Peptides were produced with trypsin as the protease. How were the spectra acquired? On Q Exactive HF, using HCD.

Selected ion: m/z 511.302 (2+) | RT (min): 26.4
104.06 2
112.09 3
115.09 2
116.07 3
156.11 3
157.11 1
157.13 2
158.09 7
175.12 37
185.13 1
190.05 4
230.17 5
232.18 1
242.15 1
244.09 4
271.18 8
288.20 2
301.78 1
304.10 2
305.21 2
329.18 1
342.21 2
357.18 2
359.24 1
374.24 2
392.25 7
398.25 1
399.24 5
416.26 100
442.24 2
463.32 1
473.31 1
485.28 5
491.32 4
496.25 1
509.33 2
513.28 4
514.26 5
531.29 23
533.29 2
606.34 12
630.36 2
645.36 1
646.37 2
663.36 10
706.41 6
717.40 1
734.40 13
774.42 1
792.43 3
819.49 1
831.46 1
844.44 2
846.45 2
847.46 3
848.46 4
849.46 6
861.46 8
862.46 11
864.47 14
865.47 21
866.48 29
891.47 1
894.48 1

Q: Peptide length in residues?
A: 7 residues.

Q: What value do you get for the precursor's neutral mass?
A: Applying (m/z − 1.00728) × 2 yields 1020.589 Da.

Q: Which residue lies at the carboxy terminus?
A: R = arginine.

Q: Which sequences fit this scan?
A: [TMTpro]-SVN[Deamidated]GAIR (confident)

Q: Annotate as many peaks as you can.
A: 175.12 -> y1 | 288.20 -> y2 | 359.24 -> y3 | 416.26 -> y4 | 531.29 -> y5 | 630.36 -> y6 | 392.25 -> b1 | 491.32 -> b2 | 606.34 -> b3 | 663.36 -> b4 | 734.40 -> b5 | 157.11 -> y1-H2O | 158.09 -> y1-NH3 | 271.18 -> y2-NH3 | 342.21 -> y3-NH3 | 398.25 -> y4-H2O | 399.24 -> y4-NH3 | 514.26 -> y5-NH3 | 473.31 -> b2-H2O | 463.32 -> a2 | 706.41 -> a5 | 157.13 -> internal AI-CO | 185.13 -> internal AI | 242.15 -> internal GAI | 244.09 -> internal N[Deamidated]GA | 357.18 -> internal N[Deamidated]GAI | 112.09 -> imm R-NH3 | 305.21 -> whole tag

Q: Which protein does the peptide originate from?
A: Pyridoxal 5'-phosphate synthase subunit PDX1.1 (PDX11, O80448), residues 183 to 189 (other genes whose proteins hold it: 1).

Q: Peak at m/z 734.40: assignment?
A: m/z 734.40 corresponds to b5, i.e. the first 5 residues (SVNGA), charge 1+.